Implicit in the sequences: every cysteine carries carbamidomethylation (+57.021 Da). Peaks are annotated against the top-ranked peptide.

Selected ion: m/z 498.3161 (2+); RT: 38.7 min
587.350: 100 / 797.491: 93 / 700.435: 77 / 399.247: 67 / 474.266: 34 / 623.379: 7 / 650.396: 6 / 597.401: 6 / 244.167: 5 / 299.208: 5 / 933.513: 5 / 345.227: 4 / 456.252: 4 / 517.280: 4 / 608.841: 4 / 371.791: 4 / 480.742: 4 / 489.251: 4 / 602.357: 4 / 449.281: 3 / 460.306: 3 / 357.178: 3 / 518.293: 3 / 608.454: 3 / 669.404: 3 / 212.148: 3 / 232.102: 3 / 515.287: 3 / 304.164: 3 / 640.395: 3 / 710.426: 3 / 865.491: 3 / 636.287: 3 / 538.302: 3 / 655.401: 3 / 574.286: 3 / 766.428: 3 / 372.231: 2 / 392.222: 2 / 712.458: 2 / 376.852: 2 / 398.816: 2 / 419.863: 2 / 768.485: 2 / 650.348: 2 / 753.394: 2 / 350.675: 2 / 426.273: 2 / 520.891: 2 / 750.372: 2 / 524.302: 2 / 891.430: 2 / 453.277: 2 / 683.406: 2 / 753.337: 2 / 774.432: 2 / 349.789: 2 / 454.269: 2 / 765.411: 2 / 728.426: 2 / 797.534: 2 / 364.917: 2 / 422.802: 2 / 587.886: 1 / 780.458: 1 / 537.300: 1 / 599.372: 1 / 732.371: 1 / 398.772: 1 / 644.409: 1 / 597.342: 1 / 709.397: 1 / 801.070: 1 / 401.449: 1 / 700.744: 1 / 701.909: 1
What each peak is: y5 587.350 | y7 797.491 | y6 700.435 | y7²⁺ 399.247 | y4 474.266 | int. PLIEAV 623.379 | y3 345.227 | y4-H2O 456.252 | y6-NH3 683.406 | y7-NH3 780.458
Leading candidate: VVPLIEAVR
Confidence: almost certain, 99%
Molecular formula: C46H82N12O12 | Calculated mass: 994.6175 Da | Precursor mass error: +0.1 ppm | Explained intensity: 70% | Backbone bonds with an ion: 5 of 8 | Source protein: Dihydropteroate synthase (CCNA_03332, A0A0H3CCU6) | Protein positions: 70-78 | Neutral mass: 994.618 Da

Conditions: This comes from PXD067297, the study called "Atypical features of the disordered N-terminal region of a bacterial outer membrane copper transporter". The material is from Caulobacter vibrioides NA1000. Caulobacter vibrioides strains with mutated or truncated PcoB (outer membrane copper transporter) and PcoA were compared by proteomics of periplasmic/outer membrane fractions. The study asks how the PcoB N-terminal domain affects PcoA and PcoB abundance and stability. Sample details: strain: NA1000; medium: PYE. Protein digestion was performed with trypsin. Acquisition instrument: timsTOF Pro.